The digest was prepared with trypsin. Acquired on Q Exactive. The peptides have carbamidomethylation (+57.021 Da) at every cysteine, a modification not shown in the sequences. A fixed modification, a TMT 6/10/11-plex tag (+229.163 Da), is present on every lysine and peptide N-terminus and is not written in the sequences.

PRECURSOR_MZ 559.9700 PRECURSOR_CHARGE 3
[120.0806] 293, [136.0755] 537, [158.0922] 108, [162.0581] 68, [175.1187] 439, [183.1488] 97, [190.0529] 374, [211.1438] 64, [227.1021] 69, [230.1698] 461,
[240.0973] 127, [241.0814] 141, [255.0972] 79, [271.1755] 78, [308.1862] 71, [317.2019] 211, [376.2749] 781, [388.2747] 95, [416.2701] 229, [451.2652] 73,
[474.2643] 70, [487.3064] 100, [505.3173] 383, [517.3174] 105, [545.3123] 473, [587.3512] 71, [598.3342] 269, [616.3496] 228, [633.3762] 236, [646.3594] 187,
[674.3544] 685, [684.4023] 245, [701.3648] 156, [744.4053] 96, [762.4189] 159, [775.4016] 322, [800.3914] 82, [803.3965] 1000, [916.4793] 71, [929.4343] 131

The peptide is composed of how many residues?
A total of 10 residues.

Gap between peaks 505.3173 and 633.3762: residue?
The spacing comes out at 128.0589. That corresponds to glutamine (Q), residue mass 128.0586.

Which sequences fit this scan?
SVEEEIEQEK
ID confidence: secure, 99%

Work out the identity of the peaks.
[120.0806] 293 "?", [136.0755] 537 "?", [158.0922] 108 "?", [162.0581] 68 "?", [175.1187] 439 "?", [183.1488] 97 "?", [190.0529] 374 "?", [211.1438] 64 "?", [227.1021] 69 "?", [230.1698] 461 "tag ion",
[240.0973] 127 "?", [241.0814] 141 "?", [255.0972] 79 "?", [271.1755] 78 "?", [308.1862] 71 "y3-H2O++", [317.2019] 211 "b1", [376.2749] 781 "y1", [388.2747] 95 "a2", [416.2701] 229 "b2", [451.2652] 73 "?",
[474.2643] 70 "?", [487.3064] 100 "y2-H2O", [505.3173] 383 "y2", [517.3174] 105 "a3", [545.3123] 473 "b3", [587.3512] 71 "?", [598.3342] 269 "?", [616.3496] 228 "y3-NH3", [633.3762] 236 "y3", [646.3594] 187 "a4",
[674.3544] 685 "b4", [684.4023] 245 "?", [701.3648] 156 "?", [744.4053] 96 "y4-H2O", [762.4189] 159 "y4", [775.4016] 322 "a5", [800.3914] 82 "?", [803.3965] 1000 "b5", [916.4793] 71 "b6", [929.4343] 131 "?"